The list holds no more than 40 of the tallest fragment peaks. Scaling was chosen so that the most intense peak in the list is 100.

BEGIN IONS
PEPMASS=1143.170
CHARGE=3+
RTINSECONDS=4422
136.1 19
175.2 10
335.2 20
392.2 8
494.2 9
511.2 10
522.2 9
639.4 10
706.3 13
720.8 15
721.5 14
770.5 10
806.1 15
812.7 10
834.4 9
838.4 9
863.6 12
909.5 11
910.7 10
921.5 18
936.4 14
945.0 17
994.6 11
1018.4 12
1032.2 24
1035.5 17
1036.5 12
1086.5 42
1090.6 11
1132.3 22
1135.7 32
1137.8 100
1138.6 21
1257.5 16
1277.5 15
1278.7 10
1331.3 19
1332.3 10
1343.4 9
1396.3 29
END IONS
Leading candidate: NGYGFVEFEDSRDADDAVYELNSKELCGER (high, 99%)
Modified residues: none; Molecular formula: C146H215N39O55S; Intensity explained: 61%; Bonds covered: 16 of 29; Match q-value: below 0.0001; From protein: Serine/arginine-rich splicing factor 6 (Srsf6, Q3TWW8); Species: Mus musculus; Observed mass: 3426.488 Da
Peak labels: Y immonium at 136.1 | y(1) at 175.2 | b(3) at 335.2 | b(4) at 392.2 | a(5) at 511.2 | b(5)-NH3 or b(9)++ at 522.2 | y(11)++ at 639.4 | y(6) at 706.3 | y(12)++ at 720.8 | y(13)++ at 770.5 | y(14)++ at 806.1 | y(7) at 834.4 | y(15)++ at 863.6 | b(16)++ at 909.5 | y(8) at 921.5 | b(17)++ at 945.0 | b(18)++ at 994.6 | y(9)-NH3 at 1018.4 | y(27)+++ at 1032.2 | y(9) at 1035.5 | y(9) iso1 at 1036.5 | y(28)+++ at 1086.5 | y(20)++ at 1135.7 | y(22)++ at 1257.5 | y(11) at 1277.5 | y(11) iso1 at 1278.7 | y(23)++ at 1331.3

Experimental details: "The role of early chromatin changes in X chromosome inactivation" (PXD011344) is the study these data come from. The sample was obtained from Mus musculus. Sample conditions: strain: TX1072 female embryonic stem cell line or derived clone; material: embryonic stem cell nuclear extract; extract: anti-FLAG immunoprecipitation, on-bead digest. Protein digestion was performed with trypsin. MS instrument: Orbitrap Fusion | fragmentation: HCD. The fragment scans are low resolution (about ±0.5 m/z).